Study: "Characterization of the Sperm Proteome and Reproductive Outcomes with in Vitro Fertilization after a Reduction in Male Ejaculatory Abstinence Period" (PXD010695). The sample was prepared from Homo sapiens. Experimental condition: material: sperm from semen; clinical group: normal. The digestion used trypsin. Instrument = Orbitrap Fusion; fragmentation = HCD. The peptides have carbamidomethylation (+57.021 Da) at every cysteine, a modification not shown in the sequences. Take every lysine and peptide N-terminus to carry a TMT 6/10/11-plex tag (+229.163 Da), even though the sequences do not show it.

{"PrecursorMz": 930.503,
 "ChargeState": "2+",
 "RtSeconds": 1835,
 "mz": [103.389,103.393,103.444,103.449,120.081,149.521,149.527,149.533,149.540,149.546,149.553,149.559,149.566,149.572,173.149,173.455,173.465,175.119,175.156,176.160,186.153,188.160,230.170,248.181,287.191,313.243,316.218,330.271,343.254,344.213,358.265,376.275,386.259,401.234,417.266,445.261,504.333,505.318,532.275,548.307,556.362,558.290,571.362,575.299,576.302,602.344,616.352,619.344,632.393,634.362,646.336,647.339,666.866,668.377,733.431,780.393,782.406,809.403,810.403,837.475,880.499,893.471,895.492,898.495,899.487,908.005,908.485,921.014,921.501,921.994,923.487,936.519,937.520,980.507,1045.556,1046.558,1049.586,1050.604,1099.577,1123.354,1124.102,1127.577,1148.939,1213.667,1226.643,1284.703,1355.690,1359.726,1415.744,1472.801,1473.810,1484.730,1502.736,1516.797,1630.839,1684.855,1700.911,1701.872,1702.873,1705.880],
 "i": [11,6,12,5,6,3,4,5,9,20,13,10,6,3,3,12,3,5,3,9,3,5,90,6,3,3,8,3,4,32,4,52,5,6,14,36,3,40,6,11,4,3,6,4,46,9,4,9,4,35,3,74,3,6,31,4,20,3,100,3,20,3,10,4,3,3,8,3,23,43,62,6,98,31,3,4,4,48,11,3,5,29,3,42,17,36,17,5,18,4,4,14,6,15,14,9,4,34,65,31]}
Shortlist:
1. NTMAYIGFVEEK [99%]
Modifications: only the fixed ones | Formula: C79[13C]8H136N16[15N]2O24S | Theoretical neutral mass: 1858.9905 Da | Share of listed intensity explained: 71% | Backbone bonds with an ion: 11 of 11 | Measured neutral mass: 1858.991 Da | Order not shown by the fragments: none
Explained peaks: 810.403 b5, 937.520 y6, 230.170 cleaved tag, 647.339 b4, 923.487 b6, 376.275 y1, 1050.604 y7, 576.302 b3, 921.994 parent-NH3++, 1213.667 y8, 505.318 y2, 1284.703 y9, 445.261 b2, 634.362 y3, 344.213 b1, 980.507 b7, 733.431 y4, 1127.577 b8, 921.501 parent-H2O++, 880.499 y5, 782.406 a5, 1415.744 y10, 1226.643 b9, 1355.690 b10, 1516.797 y11, 417.266 a2, 1484.730 b11, 548.307 a3, 1099.577 a8, 895.492 a6, 619.344 a4, 316.218 a1, 120.081 imm(F), 358.265 y1-H2O, 616.352 y3-H2O, 558.290 b3-H2O